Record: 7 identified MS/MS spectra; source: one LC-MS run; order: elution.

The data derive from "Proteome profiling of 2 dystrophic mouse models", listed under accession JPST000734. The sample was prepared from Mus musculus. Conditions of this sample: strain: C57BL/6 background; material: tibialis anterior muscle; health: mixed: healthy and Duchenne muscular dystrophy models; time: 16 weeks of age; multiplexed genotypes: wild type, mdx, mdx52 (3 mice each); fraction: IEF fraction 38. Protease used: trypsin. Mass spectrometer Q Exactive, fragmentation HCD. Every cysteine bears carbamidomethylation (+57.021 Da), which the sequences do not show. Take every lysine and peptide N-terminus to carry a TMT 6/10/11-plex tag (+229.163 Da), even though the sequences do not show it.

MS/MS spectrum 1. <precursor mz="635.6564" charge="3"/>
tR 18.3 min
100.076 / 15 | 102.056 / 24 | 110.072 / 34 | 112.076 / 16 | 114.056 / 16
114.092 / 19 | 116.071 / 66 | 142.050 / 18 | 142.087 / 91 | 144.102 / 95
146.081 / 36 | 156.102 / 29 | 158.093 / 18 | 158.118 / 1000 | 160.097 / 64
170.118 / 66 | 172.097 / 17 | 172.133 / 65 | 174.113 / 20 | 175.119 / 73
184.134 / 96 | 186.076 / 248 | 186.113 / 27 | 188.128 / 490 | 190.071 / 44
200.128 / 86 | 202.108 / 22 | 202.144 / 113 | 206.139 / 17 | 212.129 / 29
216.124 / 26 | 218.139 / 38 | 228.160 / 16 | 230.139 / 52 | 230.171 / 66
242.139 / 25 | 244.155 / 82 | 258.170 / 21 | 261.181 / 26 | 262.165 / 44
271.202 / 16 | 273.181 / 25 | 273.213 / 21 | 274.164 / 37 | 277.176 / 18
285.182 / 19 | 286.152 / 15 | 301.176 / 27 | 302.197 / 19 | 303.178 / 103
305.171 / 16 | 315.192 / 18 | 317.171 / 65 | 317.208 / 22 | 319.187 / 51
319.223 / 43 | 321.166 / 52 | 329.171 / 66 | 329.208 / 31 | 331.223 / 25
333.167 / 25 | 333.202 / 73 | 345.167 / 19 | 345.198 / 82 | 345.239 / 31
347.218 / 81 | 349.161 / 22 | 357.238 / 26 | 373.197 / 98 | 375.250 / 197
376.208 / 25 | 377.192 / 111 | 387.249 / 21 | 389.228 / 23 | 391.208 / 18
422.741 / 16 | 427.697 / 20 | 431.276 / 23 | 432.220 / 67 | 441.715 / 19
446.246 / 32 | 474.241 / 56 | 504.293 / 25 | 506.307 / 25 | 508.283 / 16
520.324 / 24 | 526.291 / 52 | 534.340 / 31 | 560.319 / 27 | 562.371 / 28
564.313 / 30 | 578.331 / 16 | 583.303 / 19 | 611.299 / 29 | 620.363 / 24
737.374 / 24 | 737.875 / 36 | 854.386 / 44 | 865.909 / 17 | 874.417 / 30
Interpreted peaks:
102.056: imm E
110.072: imm H
158.093: y1-NH3
175.119: y1
230.171: intact tag
286.152: y2-NH3
303.178: y2
345.198: b1
427.697: b5++
432.220: y3
446.246: a2
474.241: b2
526.291: y6++
583.303: a3
611.299: b3
737.374: b8++
737.875: b8++ 13C
854.386: b5
Possible identities:
* DEHQDFKDEQR [0.90]

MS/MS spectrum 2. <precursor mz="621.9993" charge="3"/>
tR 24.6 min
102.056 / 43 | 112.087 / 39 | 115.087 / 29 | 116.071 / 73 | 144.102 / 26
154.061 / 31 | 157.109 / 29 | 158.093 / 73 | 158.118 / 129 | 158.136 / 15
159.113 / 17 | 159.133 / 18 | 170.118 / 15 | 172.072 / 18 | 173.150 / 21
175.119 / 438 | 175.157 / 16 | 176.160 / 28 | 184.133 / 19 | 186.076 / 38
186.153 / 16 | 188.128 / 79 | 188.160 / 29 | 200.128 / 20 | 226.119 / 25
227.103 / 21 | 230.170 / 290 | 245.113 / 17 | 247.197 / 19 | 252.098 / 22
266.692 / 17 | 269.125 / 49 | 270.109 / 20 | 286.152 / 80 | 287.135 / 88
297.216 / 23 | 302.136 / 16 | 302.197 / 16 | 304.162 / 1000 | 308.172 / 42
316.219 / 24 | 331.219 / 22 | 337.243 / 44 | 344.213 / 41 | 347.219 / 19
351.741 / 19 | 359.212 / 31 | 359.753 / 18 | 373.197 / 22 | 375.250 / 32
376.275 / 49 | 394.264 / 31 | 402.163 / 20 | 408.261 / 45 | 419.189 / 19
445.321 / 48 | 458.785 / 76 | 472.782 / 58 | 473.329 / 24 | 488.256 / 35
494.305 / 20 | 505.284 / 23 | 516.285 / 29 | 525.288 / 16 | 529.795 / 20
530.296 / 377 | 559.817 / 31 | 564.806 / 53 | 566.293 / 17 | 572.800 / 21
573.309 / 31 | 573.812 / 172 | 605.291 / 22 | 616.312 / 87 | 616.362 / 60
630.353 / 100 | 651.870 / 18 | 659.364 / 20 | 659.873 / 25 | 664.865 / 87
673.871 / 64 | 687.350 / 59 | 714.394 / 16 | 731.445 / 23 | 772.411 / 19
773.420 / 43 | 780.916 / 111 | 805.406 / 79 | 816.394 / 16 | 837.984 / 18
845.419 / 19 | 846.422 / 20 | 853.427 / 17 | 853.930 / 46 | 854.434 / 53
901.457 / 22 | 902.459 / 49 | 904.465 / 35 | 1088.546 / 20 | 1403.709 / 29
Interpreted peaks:
102.056: imm E
112.087: imm R-NH3
157.109: y1-H2O
158.093: y1-NH3
175.119: y1
230.170: intact tag
286.152: y2-H2O
287.135: y2-NH3
302.136: internal SVD
304.162: y2
316.219: a1
344.213: b1
402.163: y3-NH3
408.261: b3++
419.189: y3
472.782: b4++
530.296: b5++
564.806: b6-H2O++
573.812: b6++
605.291: y5
630.353: b7++
664.865: b8-H2O++
673.871: b8++
714.394: b9-H2O++
772.411: b10-NH3++
780.916: b10++
805.406: y7
Possible identities:
* NKNEDSLSVDER [0.99]

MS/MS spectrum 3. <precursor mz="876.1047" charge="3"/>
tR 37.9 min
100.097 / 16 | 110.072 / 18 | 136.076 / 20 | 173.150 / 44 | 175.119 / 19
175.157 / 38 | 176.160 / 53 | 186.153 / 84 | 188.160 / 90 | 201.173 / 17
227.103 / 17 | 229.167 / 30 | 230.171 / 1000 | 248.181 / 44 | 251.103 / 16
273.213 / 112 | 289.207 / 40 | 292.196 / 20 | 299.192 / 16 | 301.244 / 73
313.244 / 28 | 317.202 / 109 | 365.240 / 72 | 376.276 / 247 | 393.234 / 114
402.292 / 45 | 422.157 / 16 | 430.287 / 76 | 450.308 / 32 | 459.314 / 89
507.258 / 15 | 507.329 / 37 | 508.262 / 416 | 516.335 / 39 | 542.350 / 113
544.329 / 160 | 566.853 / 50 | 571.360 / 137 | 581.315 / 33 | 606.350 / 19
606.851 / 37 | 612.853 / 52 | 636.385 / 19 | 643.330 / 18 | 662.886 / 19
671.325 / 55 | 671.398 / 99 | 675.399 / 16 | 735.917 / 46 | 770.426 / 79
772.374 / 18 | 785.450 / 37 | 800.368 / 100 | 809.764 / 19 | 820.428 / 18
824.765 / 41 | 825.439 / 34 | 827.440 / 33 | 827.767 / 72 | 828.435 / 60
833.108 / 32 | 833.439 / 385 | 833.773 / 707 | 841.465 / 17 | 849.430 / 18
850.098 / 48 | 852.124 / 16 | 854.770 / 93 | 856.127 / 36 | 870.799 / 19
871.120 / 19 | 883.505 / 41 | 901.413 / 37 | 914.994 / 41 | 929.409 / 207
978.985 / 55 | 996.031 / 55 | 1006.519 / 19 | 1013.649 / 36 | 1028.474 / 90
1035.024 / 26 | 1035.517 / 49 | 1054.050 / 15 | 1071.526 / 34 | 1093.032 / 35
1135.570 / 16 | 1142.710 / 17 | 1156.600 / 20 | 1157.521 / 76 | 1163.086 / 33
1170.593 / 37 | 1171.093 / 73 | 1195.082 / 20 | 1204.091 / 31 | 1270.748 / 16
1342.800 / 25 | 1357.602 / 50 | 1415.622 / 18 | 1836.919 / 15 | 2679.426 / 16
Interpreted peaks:
136.076: imm Y
230.171: intact tag
365.240: a1
376.276: y1
393.234: b1
422.157: internal YEE
459.314: y2-CH4SO
508.262: b2
606.350: y3-CH4SO
606.851: y6++
643.330: a3
671.325: b3
772.374: a4
800.368: b4
854.770: parent-CH4SO+++
901.413: a5
929.409: b5
978.985: b13++
1028.474: b6
1157.521: b7
1357.602: b9
Possible identities:
* YDYEEVEAEGANKM(+15.99)M(+15.99)K [0.99]

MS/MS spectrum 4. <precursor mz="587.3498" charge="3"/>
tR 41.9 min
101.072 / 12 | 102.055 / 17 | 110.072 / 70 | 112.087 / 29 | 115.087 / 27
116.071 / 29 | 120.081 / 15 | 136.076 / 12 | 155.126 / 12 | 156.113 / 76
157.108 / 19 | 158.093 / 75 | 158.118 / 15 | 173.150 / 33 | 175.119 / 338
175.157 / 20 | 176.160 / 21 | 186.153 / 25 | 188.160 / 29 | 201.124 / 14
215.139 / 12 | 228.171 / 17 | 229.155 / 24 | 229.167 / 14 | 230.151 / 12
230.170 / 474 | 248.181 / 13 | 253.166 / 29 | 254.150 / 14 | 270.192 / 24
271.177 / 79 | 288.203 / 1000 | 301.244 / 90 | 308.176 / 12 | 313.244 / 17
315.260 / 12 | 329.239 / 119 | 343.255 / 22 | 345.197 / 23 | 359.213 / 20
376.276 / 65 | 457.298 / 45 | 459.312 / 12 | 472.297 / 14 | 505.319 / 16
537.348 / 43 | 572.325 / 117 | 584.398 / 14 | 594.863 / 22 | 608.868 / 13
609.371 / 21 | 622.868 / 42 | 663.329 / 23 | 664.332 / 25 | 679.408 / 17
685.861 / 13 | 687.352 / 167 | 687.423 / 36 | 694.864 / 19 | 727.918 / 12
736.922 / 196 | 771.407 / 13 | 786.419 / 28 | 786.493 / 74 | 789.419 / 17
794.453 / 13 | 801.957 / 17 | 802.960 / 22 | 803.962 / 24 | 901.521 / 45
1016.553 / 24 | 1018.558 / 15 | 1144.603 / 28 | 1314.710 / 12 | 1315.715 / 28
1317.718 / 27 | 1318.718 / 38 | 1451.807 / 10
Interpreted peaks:
101.072: imm Q
112.087: imm R-NH3
157.108: y1-H2O
158.093: y1-NH3
175.119: y1
201.124: internal VT
230.170: intact tag
270.192: y2-H2O
271.177: y2-NH3
288.203: y2
301.244: a1
329.239: b1
457.298: b2
459.312: internal TK
537.348: y7++
572.325: b3
594.863: y8++
622.868: b7++
679.408: b8++
687.352: b4
687.423: internal TKLD
727.918: b9-H2O++
736.922: b9++
786.419: b5
Possible identities:
* VQDDVTKLDLR [0.99]

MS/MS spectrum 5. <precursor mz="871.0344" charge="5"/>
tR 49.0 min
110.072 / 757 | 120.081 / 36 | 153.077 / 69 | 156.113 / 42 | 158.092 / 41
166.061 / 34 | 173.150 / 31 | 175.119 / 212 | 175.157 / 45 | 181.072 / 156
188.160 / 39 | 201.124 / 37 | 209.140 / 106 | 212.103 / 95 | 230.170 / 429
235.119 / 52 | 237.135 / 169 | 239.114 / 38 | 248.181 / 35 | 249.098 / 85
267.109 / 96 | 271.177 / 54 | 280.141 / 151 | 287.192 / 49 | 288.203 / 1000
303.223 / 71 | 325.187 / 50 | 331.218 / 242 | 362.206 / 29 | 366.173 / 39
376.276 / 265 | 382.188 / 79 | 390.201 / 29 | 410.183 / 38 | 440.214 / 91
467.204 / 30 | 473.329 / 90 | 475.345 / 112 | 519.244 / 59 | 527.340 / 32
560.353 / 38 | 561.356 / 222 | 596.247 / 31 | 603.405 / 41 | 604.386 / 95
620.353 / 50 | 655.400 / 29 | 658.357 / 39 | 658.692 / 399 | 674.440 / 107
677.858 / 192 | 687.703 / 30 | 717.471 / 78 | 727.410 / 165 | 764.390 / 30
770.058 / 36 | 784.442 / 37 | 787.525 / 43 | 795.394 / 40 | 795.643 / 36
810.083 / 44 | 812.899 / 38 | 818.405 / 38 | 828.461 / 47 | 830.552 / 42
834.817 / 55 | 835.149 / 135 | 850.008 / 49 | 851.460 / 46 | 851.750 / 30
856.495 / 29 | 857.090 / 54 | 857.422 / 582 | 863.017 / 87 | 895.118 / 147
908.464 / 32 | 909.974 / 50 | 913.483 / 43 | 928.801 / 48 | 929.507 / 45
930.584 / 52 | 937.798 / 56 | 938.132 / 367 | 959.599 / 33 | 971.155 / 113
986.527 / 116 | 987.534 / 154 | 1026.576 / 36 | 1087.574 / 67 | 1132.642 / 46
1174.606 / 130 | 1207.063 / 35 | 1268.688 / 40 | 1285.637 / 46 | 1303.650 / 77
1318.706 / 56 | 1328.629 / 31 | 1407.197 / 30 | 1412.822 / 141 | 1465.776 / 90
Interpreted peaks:
110.072: imm H
120.081: imm F
158.092: y1-NH3
175.119: y1
201.124: internal VT
209.140: internal VH-CO
212.103: internal PN
230.170: intact tag
237.135: internal VH
239.114: internal HE-CO
249.098: internal HE-H2O
267.109: internal HE
271.177: y2-NH3
288.203: y2
325.187: internal PNI
362.206: a1
390.201: b1
440.214: internal PNID
519.244: b2
658.692: b10+++
677.858: b7++
687.703: b11+++
727.410: y6
770.058: b13+++
828.461: y7
830.552: internal KDK
856.495: b8++
857.422: b15+++
895.118: b16+++
929.507: y8
938.132: b17+++
971.155: b18+++
986.527: y9
987.534: b10++
1087.574: y10
1174.606: y11
1285.637: b15++
1303.650: y12
Possible identities:
* CEVTYKDKFDSCSFDLEVHESTGTTPNIDIR [0.99]

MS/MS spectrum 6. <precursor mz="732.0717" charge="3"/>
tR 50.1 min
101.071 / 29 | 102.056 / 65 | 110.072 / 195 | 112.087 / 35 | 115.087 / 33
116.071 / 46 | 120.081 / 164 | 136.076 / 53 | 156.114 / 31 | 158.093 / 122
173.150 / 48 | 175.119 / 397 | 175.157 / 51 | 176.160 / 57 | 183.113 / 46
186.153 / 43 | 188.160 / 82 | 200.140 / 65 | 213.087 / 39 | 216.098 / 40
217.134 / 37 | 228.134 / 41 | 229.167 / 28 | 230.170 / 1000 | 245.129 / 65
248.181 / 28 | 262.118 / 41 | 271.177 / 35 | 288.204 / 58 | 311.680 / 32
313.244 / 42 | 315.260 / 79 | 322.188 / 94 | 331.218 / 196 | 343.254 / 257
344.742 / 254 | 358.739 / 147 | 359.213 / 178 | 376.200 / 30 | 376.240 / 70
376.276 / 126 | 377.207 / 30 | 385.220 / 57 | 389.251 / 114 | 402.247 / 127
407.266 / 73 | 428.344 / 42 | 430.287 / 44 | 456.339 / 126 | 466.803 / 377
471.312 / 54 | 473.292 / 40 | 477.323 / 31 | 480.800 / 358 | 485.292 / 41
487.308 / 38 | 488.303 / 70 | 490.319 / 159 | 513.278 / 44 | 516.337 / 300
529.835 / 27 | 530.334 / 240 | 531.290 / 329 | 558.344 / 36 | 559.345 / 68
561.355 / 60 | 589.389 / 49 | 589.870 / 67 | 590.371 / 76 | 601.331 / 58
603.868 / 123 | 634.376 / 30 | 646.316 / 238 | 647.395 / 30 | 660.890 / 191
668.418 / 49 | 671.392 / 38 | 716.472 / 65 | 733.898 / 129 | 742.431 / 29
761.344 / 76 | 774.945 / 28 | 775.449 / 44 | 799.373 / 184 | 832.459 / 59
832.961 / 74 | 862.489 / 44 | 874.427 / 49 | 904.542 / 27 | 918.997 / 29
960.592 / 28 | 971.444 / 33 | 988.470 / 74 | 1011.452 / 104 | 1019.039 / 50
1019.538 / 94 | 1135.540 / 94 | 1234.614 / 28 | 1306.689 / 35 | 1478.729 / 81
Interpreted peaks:
102.056: imm E
112.087: imm R-NH3
120.081: imm F
158.093: y1-NH3
175.119: y1
230.170: intact tag
271.177: y2-NH3
288.204: y2
331.218: a1
358.739: b2++
359.213: b1
385.220: y3-NH3
402.247: y3
407.266: b3++
480.800: b4++
513.278: y4-H2O
530.334: b5++
531.290: y4
603.868: b6++
646.316: y5
660.890: b7++
716.472: b2
761.344: y6
774.945: b9++
775.449: b9++ 13C
832.459: b10++
832.961: b10++ 13C
874.427: y7
960.592: b4
971.444: y8-NH3
988.470: y8
1135.540: y9
1234.614: y10
1478.729: y12
Possible identities:
* EKPFVFNLDDENIR [0.99]

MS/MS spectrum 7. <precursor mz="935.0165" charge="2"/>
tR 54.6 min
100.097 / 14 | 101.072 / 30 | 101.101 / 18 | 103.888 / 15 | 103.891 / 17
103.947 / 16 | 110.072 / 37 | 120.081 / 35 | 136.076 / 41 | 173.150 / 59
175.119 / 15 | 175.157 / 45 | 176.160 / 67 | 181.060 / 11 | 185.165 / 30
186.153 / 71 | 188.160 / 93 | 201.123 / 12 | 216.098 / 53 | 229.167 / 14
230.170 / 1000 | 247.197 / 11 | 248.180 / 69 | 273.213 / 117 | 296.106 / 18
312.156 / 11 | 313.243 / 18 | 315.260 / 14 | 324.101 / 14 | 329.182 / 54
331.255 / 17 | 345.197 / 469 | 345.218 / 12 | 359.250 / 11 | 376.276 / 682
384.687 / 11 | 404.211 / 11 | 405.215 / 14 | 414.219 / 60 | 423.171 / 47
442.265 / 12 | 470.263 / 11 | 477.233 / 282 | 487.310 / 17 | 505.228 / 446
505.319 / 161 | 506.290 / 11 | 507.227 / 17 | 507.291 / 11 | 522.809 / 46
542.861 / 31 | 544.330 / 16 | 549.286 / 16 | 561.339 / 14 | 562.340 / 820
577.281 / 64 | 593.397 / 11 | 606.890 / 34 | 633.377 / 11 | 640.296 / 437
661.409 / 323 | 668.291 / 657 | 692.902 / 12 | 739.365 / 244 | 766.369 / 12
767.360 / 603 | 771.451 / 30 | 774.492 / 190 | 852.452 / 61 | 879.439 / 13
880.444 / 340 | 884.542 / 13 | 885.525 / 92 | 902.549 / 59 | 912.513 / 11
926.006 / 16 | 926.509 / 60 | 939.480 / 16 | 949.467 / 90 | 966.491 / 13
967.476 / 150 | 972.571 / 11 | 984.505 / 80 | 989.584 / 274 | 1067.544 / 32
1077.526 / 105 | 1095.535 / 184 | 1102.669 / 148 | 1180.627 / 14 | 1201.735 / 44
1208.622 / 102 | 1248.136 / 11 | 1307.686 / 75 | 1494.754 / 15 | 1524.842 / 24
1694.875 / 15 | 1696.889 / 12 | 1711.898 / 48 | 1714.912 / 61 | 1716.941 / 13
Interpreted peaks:
101.072: imm Q
136.076: imm Y
201.123: internal LS
216.098: internal SQ
230.170: intact tag
296.106: internal CY-CO
324.101: internal CY
329.182: internal LSQ
345.197: b1
359.250: y1-NH3
376.276: y1
423.171: internal CYV
442.265: internal LSQL
477.233: a2
487.310: y2-H2O
505.228: b2
505.319: y2
544.330: y3-H2O
562.340: y3
640.296: a3
661.409: y4
668.291: b3
739.365: a4
767.360: b4
774.492: y5
852.452: a5
880.444: b5
884.542: y6-H2O
885.525: y6-NH3
902.549: y6
926.006: parent-H2O++
926.509: parent-NH3++
939.480: a6
949.467: b6-H2O
967.476: b6
989.584: y7
1067.544: a7
1077.526: b7-H2O
1095.535: b7
1102.669: y8
1180.627: a8
1201.735: y9
1208.622: b8
1307.686: b9
1524.842: y11
Possible identities:
* DCYVLSQLVGEK [0.99]